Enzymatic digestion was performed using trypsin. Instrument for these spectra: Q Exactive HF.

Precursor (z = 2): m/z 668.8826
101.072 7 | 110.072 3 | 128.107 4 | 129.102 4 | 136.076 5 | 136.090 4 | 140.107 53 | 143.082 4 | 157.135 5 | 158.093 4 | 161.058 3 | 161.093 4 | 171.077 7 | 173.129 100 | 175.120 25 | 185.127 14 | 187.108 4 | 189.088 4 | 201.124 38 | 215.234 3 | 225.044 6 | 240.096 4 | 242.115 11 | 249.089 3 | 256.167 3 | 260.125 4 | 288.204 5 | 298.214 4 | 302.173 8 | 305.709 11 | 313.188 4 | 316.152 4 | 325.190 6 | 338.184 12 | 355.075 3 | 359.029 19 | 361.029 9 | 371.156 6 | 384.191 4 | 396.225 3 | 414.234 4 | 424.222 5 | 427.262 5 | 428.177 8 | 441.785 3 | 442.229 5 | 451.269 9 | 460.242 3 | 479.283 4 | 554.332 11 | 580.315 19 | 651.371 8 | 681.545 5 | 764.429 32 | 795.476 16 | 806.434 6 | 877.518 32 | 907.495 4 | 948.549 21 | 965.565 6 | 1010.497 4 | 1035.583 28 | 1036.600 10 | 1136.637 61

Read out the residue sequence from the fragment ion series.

Precursor: m/z 668.8826; charge: 2+; neutral mass: 1335.751 Da.

In the y series, reading runs from the C-terminus and begins at water plus a proton (19.018):
y1 175.120: +156.102 = R
y2 338.184: +163.064 = Y
y3 451.269: +113.085 = L/I
y4 580.315: +129.046 = E
y ion 764.429: +184.114 = a gap that could be A + L/I
y ion 877.518: +113.089 = L/I
y ion 948.549: +71.031 = A
y ion 1035.583: +87.034 = S
y ion 1136.637: +101.054 = T
From the last y ion to the intact peptide (MH+): 200.12 = a gap that could be L/I + S, or T + V

b series read N-terminus first; origin at a proton (1.007):
b2 201.124: +200.117 = a gap that could be L/I + S, or T + V
b3 302.173: +101.049 = T
b5 460.242: +158.069 = a gap that could be A + S, or G + T

Sequence with mass gaps: <200.117>TSAL<184.114>ELYR. Any L could be I.

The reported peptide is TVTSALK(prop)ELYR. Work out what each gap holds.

200.117 = TV (calculated 200.116)
184.114 = K(prop) (calculated 184.121)
Peptide mass: 1335.740 Da (calculated).

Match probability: 0.90
Annotated peaks: 136.08 (imm. Y), 157.14 (int. AL-CO), 158.09 (y1-NH3), 161.09 (int. TS-CO), 171.08 (int. TS-H2O), 173.13 (a2), 175.12 (y1), 185.13 (int. AL), 189.09 (int. TS), 201.12 (b2), 242.12 (int. TSA-H2O), 260.13 (int. TSA), 298.21 (int. LK(prop)), 302.17 (b3), 338.18 (y2), 442.23 (b5-H2O), 451.27 (y3), 460.24 (b5), 580.32 (y4), 764.43 (y5), 877.52 (y6), 948.55 (y7), 1035.58 (y8), 1136.64 (y9)